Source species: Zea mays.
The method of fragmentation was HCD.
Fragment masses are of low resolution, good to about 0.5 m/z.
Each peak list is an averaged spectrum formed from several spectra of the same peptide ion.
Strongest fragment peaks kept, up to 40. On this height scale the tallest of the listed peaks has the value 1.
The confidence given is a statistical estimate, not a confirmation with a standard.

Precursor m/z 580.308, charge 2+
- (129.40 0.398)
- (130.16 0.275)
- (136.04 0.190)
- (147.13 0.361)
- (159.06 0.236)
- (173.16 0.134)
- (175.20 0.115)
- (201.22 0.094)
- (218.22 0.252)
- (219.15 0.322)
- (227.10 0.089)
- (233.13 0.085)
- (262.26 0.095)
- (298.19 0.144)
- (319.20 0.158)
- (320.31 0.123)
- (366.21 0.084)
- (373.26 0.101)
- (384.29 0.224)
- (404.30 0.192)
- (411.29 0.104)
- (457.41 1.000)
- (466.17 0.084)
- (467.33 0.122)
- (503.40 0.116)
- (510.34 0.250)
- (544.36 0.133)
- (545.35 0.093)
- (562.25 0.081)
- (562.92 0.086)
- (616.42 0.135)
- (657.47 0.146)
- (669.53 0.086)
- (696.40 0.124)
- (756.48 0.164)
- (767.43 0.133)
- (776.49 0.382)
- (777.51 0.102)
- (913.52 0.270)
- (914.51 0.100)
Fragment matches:
y7^2 457.41
y6 776.49
y1 147.13
a2 219.15
y7 913.52
y2 218.22
imm. W 159.06
b3 384.29
y3 404.30
b6 756.48
b5 657.47
y5 616.42
b4 544.36
y4 503.40
y6+i 777.51
y7+i 914.51
y2-17 201.22
b3-18 366.21
First choice: FVHC[+57.0215]IVWAK (0.99)
Matched intensity: 58% | Backbone bonds with an ion: 7 of 8